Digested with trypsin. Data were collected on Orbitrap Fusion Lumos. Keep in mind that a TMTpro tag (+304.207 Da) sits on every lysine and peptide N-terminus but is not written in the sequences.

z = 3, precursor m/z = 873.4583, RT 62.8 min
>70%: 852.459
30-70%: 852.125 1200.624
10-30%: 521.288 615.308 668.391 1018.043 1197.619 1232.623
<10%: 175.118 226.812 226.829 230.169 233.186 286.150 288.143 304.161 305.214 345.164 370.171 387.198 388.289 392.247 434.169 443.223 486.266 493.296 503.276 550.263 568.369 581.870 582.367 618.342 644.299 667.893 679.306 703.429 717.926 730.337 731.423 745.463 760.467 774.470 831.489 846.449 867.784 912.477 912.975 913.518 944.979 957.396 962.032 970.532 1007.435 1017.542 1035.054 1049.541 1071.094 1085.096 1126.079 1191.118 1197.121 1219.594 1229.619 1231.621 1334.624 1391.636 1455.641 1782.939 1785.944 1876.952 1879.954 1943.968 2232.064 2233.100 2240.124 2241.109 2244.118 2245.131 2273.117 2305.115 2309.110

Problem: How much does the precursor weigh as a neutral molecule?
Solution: Neutral mass: 2617.353 Da; formula: (m/z − 1.00728) × 3.

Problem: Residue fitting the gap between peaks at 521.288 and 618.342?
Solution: Gap of 97.054 observed, consistent with residue mass 97.053 for proline (P).

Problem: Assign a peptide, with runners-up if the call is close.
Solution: SEPIKGDVLNYDEVM(ox)ER - confident

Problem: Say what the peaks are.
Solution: y1 at 175.118, y2-H2O at 286.150, y2 at 304.161, tag ion at 305.214, y3-CH4SO at 387.198, b1 at 392.247, y3-NH3 at 434.169, y4-CH4SO at 486.266, a2 at 493.296, b2-H2O at 503.276, b2 at 521.288, y4 at 550.263, b5(2+) at 582.367, y5-CH4SO at 615.308, b3 at 618.342, b7(2+) at 668.391, y5 at 679.306, a4 at 703.429, b8(2+) at 717.926, y6-CH4SO at 730.337, b4 at 731.423, b9(2+) at 774.470, b10(2+) at 831.489, p-CH4SO(3+) at 852.125, p-CH4SO(3+) isotope at 852.459, p-NH3(3+) at 867.784, y7 at 957.396, b12(2+) at 970.532, y8-CH4SO at 1007.435, y15-CH4SO(2+) at 1017.542, y15-CH4SO(2+) isotope at 1018.043, b13(2+) at 1035.054, y15(2+) at 1049.541, y10-CH4SO at 1219.594, y11-CH4SO at 1334.624, y12-CH4SO at 1391.636, y12 at 1455.641

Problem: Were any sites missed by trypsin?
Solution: Yes, 1; the enzyme did not cut after K5.

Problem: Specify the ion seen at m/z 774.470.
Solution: Assignment for m/z 774.470: b9(2+), i.e. the first 9 residues (SEPIKGDVL), charge 2+.

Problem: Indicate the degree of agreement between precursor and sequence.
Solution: The calculated value is m/z 873.4591, and the resulting error is -0.9 ppm.

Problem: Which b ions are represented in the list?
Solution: b1, b2, b3, b4, b5, b7, b8, b9, b10, b12 and b13.